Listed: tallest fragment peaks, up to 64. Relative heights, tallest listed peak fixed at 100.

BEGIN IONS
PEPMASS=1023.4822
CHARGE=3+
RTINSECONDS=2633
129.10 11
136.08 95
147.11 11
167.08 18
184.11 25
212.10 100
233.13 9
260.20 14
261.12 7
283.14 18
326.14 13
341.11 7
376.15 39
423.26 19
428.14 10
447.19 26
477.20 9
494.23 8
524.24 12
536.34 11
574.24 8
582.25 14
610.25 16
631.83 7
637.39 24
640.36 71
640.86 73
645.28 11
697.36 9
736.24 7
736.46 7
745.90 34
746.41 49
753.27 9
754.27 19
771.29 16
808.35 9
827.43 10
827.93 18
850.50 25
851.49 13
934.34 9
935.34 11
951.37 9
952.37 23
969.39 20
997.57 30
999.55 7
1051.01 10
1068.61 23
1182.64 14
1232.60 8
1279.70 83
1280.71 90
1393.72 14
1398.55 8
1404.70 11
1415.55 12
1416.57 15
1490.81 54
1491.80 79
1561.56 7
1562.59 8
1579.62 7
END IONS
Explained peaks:
- 147.11: y1 +K
- 260.20: y2 +L
- 423.26: y3 +Y
- 536.34: y4 +L
- 637.39: y5 +T
- 736.46: y6 +V
- 850.50: y7 +N
- 997.57: y8 +F
- 1068.61: y9 +A
- 1182.64: y10 +N
- 1279.70: y11 +P
- 640.36: y11²⁺
- 1393.72: y12 +N
- 697.36: y12²⁺
- 1490.81: y13 +P
- 745.90: y13²⁺
- 827.43: y14²⁺ +Y
- 771.29: b7
- 969.39: b9 +PT
- 1415.55: b13
- 129.10: y1-H2O
- 631.83: y11-NH3²⁺
- 341.11: b3-H2O
- 428.14: b4-H2O
- 753.27: b7-H2O
- 754.27: b7-NH3
- 951.37: b9-H2O
- 952.37: b9-NH3
- 1398.55: b13-NH3
- 184.11: PN-CO internal
- 212.10: PN internal
- 233.13: PY-CO internal
- 261.12: PY internal
- 283.14: PNA internal
- 326.14: PNN internal
- 376.15: PYD internal
- 447.19: PYDA internal
- 494.23: PNPNA internal
- 524.24: PNNPT internal
- 610.25: PYDAY internal
- 136.08: imm. Y
- 640.86: y11²⁺ 13C
- 746.41: y13²⁺ 13C
- 827.93: y14²⁺ 13C
- 1280.71: y11 13C
- 1491.80: y13 13C
Sequence: ENDSPNNPTPYDAYPNPNAFNVTLYLK [99%]
Molecular formula: C138H198N34O46; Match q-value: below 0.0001; Protein's organism: Cellulophaga lytica; Observed mass: 3067.425 Da; Order not shown by the fragments: E1-N7, P8-T9, P10-A13

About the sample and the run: Species listed for the study: Cellulophaga lytica and Pseudosulfitobacter pseudonitzschiae. Proteolytic enzyme: trypsin. Spectra were acquired by HCD fragmentation; the instrument was Orbitrap Exploris 480.